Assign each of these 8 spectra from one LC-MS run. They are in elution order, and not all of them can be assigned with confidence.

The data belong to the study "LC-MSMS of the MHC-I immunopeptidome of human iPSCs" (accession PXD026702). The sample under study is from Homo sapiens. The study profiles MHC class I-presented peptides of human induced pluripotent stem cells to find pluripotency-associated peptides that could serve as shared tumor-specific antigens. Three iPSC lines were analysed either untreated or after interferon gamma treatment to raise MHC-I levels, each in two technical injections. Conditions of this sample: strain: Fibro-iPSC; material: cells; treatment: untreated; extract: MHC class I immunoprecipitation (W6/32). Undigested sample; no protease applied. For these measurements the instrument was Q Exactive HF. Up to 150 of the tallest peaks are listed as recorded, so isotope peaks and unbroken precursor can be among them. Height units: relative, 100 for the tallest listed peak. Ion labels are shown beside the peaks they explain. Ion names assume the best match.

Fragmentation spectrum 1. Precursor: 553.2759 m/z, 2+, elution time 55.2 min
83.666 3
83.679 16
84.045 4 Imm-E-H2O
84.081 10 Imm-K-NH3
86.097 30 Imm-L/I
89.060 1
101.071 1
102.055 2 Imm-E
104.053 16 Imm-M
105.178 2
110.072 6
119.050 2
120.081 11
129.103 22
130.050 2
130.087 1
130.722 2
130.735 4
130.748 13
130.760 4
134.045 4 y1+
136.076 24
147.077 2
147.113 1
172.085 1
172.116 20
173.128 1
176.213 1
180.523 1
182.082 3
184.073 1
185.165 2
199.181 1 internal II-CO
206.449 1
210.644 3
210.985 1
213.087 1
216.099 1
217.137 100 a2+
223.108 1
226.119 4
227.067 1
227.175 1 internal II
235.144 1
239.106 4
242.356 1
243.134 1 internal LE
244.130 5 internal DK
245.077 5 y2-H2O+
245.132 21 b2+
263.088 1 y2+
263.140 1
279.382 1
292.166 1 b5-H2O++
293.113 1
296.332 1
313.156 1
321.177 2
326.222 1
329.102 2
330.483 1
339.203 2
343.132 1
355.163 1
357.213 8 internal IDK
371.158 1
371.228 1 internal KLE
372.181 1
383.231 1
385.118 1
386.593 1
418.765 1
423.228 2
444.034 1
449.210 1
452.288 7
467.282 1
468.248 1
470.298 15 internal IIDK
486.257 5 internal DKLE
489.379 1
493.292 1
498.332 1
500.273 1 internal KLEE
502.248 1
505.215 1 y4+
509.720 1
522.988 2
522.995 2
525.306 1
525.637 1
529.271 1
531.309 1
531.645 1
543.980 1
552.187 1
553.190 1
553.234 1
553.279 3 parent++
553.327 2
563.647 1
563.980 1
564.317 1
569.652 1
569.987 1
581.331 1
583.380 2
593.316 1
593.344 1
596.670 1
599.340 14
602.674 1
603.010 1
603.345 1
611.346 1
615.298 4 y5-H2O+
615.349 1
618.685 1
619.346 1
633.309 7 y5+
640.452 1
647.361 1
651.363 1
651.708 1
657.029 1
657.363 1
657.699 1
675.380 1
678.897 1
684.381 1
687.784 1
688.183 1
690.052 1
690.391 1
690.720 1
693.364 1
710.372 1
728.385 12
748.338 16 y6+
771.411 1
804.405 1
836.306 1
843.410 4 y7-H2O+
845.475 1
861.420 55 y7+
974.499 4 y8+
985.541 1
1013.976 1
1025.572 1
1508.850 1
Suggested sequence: MIIDKLEED
Match confidence: confident
Precursor error: -0.0 ppm

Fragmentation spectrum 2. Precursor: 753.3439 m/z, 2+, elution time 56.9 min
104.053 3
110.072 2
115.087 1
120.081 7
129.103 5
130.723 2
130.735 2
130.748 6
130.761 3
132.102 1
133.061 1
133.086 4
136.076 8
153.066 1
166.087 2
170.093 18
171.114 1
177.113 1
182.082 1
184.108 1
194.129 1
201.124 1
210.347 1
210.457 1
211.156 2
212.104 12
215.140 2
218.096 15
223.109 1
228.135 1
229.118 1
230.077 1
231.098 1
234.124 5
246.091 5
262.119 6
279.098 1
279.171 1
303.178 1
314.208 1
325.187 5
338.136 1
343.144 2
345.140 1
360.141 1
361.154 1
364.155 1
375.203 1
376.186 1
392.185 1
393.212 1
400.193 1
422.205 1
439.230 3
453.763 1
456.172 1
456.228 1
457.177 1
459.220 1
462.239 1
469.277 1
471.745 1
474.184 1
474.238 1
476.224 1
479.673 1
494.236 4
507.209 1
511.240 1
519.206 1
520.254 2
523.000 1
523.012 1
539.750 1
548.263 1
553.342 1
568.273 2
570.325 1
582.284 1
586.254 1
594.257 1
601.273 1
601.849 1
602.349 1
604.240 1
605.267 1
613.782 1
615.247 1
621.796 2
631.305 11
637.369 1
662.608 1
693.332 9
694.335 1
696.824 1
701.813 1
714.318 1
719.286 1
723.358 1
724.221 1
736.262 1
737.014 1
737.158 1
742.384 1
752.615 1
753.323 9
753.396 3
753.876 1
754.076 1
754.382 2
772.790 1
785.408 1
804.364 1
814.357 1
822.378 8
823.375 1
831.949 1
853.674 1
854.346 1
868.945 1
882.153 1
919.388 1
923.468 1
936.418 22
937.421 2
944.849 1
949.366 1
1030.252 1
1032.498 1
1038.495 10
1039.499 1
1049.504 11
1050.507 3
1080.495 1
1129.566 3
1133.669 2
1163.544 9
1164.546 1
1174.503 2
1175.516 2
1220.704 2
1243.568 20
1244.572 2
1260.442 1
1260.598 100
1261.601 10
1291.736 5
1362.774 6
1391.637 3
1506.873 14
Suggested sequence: none found

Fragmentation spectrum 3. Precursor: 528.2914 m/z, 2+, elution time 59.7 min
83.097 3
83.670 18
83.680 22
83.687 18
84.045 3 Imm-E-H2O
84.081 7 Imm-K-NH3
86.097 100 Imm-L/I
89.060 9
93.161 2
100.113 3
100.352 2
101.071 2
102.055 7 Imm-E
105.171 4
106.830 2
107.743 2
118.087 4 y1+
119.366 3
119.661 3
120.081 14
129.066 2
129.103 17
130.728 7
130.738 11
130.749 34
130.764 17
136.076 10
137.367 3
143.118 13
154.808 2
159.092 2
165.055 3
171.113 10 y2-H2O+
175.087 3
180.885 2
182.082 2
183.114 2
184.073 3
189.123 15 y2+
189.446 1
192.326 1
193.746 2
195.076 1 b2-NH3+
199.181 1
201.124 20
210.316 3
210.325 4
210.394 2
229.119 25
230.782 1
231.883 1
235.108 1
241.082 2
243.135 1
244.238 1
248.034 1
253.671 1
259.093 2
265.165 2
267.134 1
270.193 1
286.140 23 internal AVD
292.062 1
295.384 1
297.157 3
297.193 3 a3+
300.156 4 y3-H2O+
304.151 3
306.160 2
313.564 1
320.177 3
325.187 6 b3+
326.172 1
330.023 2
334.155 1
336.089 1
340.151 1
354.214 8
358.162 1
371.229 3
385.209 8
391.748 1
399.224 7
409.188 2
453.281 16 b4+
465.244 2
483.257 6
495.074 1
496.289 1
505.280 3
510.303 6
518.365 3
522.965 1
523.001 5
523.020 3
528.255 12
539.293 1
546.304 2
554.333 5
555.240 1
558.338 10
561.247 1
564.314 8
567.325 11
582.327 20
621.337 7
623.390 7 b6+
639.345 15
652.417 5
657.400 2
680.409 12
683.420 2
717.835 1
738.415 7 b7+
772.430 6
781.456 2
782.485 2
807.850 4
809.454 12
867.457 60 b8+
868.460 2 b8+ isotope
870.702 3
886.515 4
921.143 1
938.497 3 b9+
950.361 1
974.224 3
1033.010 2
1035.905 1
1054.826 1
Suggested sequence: PNIKAVDEAV
Match confidence: probable
Precursor error: +2.2 ppm

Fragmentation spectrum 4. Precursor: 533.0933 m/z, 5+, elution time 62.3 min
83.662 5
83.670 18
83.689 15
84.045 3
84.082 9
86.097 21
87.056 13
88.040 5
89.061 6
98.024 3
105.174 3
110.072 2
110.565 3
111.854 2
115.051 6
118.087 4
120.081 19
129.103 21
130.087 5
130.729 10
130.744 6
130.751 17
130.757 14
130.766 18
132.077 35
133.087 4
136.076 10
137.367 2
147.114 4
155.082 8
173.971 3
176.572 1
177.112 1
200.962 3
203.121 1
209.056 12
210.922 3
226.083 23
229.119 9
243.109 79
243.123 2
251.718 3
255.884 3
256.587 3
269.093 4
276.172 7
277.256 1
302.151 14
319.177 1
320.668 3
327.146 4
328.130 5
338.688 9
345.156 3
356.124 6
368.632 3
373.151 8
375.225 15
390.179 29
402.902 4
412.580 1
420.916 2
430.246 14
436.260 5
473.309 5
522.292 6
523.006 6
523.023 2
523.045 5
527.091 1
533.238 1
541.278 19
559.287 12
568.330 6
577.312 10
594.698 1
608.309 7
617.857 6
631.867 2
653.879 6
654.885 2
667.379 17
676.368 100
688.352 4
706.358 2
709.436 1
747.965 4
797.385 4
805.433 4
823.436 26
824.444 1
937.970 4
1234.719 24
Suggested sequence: no peptide assigned

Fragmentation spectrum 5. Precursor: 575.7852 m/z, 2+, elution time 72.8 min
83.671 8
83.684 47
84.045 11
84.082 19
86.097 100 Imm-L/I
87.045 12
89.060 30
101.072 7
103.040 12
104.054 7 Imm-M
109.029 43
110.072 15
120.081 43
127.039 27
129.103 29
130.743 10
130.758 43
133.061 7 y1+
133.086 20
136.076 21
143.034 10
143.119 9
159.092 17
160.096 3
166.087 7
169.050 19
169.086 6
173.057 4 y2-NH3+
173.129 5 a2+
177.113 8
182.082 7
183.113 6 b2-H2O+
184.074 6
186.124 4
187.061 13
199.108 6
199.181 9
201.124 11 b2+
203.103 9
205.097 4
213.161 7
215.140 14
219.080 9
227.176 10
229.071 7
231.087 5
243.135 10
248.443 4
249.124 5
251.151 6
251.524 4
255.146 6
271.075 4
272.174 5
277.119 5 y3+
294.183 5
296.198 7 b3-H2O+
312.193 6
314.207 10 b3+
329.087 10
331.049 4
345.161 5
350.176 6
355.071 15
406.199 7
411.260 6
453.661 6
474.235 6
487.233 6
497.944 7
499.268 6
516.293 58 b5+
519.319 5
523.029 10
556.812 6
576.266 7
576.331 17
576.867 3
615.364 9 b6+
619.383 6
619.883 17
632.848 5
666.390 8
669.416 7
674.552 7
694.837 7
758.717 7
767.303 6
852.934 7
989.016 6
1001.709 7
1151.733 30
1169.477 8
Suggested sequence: LSLAMVMAGSGN
Match confidence: possible

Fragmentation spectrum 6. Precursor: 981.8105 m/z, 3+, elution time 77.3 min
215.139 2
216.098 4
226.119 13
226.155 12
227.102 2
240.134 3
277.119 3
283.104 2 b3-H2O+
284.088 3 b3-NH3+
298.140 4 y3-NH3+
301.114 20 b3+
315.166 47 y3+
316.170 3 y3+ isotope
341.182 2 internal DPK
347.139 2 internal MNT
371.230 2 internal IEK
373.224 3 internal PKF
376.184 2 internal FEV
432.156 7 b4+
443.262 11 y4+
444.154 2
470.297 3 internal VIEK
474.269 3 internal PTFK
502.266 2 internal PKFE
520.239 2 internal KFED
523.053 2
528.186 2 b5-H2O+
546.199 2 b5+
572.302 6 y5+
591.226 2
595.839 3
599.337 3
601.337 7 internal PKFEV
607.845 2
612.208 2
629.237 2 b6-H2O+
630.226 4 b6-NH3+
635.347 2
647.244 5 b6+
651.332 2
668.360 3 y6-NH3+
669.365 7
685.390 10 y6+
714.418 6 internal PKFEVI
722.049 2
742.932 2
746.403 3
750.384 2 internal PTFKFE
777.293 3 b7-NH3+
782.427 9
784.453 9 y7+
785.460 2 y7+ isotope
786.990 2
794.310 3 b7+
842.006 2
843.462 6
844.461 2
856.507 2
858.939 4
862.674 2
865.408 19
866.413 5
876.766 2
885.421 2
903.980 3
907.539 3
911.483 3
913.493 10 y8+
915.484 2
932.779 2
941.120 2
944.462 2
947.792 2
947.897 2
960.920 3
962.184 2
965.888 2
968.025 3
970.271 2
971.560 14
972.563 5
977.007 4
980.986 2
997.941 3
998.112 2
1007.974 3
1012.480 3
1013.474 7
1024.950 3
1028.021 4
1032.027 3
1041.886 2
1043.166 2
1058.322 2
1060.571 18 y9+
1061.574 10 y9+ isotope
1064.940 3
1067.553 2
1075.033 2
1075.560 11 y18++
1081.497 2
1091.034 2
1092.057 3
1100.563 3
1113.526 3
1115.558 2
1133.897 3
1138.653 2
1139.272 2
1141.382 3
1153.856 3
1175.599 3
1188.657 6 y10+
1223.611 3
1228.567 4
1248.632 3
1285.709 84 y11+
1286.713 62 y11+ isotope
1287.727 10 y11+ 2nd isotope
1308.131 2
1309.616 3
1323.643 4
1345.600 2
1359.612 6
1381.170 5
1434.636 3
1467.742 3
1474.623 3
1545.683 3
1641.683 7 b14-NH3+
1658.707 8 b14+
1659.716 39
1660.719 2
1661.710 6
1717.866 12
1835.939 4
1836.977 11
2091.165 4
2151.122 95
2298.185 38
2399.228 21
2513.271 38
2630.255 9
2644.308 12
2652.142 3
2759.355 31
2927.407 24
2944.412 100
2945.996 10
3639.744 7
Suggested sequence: NADMNTFPTFKFEDPKFEVIEKPQA
Match confidence: probable
Precursor error: -2.2 ppm

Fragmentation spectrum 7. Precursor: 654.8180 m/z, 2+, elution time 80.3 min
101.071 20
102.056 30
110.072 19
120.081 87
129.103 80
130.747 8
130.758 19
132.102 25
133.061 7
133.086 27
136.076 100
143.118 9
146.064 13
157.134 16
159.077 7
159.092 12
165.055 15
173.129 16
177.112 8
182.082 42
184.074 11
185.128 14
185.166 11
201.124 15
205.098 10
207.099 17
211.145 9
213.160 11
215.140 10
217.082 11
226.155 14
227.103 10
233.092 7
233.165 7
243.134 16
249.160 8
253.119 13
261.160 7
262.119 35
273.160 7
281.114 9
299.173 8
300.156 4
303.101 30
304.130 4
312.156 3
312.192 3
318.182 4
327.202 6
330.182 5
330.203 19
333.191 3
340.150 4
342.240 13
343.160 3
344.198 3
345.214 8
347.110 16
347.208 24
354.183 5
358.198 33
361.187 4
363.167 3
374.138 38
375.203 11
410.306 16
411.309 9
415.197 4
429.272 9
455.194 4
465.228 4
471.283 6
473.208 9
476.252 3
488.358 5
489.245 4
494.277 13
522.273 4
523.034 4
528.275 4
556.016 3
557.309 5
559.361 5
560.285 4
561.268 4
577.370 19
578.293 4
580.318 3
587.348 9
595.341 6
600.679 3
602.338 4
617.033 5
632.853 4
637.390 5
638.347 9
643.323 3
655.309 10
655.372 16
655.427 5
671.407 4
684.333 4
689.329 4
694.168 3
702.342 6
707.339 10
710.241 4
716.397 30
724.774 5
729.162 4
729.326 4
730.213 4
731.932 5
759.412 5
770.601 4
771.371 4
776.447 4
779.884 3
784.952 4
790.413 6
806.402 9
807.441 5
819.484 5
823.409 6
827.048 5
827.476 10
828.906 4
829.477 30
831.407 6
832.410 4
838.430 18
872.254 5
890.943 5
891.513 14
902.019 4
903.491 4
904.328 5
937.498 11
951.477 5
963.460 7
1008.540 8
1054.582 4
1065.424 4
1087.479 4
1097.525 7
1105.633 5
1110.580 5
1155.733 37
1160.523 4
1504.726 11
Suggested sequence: no reliable match

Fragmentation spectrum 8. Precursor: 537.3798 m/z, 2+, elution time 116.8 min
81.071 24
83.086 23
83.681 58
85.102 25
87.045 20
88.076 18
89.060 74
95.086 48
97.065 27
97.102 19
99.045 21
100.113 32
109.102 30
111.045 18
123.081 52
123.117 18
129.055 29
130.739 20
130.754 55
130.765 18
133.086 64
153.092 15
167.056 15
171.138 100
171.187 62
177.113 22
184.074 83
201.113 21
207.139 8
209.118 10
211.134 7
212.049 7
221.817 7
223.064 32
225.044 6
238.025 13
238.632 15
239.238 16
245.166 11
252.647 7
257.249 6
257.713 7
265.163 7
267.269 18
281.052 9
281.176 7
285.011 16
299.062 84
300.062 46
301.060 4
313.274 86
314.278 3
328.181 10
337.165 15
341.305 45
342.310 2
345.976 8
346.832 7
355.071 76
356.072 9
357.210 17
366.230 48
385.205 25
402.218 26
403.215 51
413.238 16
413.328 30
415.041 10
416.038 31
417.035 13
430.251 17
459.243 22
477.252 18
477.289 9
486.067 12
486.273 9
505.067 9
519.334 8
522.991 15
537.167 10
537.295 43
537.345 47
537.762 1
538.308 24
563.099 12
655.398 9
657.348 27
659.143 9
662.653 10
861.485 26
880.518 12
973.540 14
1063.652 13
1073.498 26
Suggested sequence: unknown